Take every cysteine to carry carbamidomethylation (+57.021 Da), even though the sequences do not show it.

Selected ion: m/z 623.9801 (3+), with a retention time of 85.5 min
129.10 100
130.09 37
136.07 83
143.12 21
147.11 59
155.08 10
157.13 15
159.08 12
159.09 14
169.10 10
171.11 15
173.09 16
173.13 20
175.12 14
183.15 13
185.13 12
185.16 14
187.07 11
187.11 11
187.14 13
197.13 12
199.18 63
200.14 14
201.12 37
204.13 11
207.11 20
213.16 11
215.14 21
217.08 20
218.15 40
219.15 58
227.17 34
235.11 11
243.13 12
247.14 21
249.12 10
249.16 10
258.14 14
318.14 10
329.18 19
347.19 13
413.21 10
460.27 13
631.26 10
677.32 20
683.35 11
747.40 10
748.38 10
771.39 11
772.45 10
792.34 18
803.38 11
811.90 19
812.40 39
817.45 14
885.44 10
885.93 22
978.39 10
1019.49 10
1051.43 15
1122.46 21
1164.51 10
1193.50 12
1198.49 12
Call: VFEETRDAAYN(+0.98)IIEAK (95%)
Mods: deamidation on N11; Calculated mass: 1868.9156 Da; Backbone bonds with an ion: 7 of 15; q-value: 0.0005; Stretches of unproven order: T5-I12
Assigned peaks: y1-H2O at 129.10, y1-NH3 at 130.09, immonium Y at 136.07, y1 at 147.11, y2-H2O at 200.14, y2-NH3 at 201.12, y2 at 218.15, a2 at 219.15, b2 at 247.14, y3-H2O at 329.18, y3 at 347.19, y4 at 460.27, y12++ at 683.35, y14-H2O++ at 803.38, y14++ at 812.40, y15++ at 885.93, b10-H2O at 1164.51

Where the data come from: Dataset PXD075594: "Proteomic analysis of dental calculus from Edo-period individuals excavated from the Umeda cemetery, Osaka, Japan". Experimental condition: organism: Homo sapiens; material: dental calculus (archaeological). Digested with trypsin. Fragmentation: HCD; instrument: Q Exactive Plus.